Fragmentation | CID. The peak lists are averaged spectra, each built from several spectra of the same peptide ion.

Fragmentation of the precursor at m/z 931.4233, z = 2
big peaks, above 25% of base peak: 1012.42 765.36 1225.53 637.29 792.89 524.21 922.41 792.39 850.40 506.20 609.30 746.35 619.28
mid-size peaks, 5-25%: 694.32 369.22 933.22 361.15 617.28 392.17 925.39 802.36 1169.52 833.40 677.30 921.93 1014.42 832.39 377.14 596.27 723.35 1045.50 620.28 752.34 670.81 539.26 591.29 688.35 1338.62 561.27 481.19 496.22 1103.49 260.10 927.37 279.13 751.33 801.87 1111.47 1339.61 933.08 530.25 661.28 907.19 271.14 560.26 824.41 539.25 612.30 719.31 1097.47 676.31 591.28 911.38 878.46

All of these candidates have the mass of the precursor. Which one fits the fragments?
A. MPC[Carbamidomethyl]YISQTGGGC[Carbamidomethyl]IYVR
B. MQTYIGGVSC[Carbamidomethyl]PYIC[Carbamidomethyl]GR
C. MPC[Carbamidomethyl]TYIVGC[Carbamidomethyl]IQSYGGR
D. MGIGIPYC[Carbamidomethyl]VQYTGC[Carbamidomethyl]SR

Candidate B: MQTYIGGVSC[Carbamidomethyl]PYIC[Carbamidomethyl]GR. Series b and y, matched ions: 2 for A, 16 for B, 2 for C and 1 for D.

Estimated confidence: 99%
Peak annotations:
m/z 260.10: b2
m/z 361.15: b3
m/z 392.17: y3
m/z 496.22: a4
m/z 506.20: b4-H2O
m/z 524.21: b4
m/z 609.30: a5
m/z 619.28: b5-H2O
m/z 620.28: b5-NH3
m/z 637.29: b5
m/z 676.31: b6-H2O
m/z 677.30: b6-NH3
m/z 694.32: b6
m/z 723.35: a7
m/z 751.33: b7
m/z 765.36: y6
m/z 801.87: y14 2+
m/z 802.36: y14 2+ isotope
m/z 832.39: b8-H2O
m/z 850.40: b8
m/z 922.41: parent-H2O 2+
m/z 925.39: y7
m/z 1012.42: y8
m/z 1097.47: b10
m/z 1111.47: y9
m/z 1225.53: y11
m/z 1338.62: y12
m/z 1339.61: y12 isotope